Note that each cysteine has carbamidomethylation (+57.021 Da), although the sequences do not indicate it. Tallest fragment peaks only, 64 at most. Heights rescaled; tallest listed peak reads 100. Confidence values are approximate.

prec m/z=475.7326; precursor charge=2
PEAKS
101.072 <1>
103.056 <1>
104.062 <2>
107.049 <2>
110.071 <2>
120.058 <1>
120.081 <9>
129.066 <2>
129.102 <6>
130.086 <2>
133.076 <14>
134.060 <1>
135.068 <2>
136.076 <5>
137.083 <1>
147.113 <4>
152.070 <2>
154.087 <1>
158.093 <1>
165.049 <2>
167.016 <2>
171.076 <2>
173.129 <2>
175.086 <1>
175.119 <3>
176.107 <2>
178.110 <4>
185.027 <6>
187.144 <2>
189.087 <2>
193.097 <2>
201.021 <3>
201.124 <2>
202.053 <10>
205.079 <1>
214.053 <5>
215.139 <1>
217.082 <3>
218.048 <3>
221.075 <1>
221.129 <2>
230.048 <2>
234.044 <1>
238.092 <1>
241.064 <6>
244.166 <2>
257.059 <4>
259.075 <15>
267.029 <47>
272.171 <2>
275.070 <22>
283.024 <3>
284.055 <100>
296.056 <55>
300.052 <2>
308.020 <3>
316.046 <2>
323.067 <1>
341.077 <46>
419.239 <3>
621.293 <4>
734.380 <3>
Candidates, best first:
* TDISDFPR (prob. 0.90)
PTMs: none | Formula: C41H63N11O15 | From protein: Beta-hexosaminidase (hexb, A0A8M2BJ34) | Species: Danio rerio | Neutral mass: 949.451 Da | Order taken from the database: T1-D2, S4-D5
Ions assigned: 120.081 (Imm-F), 158.093 (y1-NH3+), 175.119 (y1+), 189.087 (a2+), 217.082 (b2+), 272.171 (y2+), 419.239 (y3+), 621.293 (y5+), 734.380 (y6+)

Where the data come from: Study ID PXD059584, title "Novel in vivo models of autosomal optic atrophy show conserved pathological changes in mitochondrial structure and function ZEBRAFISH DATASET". The specimen is from Danio rerio. Conditions of this sample: material: larval heads. Protein cleavage by trypsin. The peptides were measured on Q Exactive. Peaks come from MaxQuant's processed lists, in which most multiply charged fragments are given as 1+.